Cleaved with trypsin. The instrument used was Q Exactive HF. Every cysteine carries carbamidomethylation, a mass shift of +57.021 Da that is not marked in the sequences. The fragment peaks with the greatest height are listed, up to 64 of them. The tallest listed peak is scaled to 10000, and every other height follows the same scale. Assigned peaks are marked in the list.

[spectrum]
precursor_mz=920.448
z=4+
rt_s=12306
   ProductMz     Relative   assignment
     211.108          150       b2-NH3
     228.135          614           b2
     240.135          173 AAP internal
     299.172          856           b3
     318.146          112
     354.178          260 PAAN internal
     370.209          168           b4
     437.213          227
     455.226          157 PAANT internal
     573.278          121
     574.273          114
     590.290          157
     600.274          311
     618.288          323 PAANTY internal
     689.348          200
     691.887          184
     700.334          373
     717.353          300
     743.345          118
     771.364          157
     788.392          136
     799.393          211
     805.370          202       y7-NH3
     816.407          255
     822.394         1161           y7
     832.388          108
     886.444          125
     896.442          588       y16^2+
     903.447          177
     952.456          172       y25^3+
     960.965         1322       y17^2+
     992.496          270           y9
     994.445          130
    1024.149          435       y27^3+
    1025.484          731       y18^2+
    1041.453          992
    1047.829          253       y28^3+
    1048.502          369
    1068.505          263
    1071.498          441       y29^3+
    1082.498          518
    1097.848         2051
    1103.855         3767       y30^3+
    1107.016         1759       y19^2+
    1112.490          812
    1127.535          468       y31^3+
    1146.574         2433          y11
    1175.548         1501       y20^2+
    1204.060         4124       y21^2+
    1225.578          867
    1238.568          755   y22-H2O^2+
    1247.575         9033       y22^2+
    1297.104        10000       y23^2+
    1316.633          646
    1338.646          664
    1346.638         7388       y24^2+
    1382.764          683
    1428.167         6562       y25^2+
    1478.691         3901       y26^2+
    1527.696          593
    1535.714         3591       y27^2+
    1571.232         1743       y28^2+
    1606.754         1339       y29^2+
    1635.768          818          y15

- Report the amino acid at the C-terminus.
  It is arginine (R).

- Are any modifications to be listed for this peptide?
  No reportable modification.

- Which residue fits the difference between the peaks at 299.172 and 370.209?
  For a gap of 71.037, the match is alanine (A), with residue mass 71.037.

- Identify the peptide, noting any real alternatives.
  VQAAPAANTYVVSGHYEERPNMFPGGLPGMFSQR (0.99)

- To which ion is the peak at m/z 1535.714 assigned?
  m/z 1535.714, ion y27^2+, the last 27 residues (NTYVVSGHYEERPNMFPGGLPGMFSQR), charge 2+.

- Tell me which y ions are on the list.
  y7, y9, y11, y15, y16, y17, y18, y19, y20, y21, y22, y23, y24, y25, y26, y27, y28, y29, y30 and y31.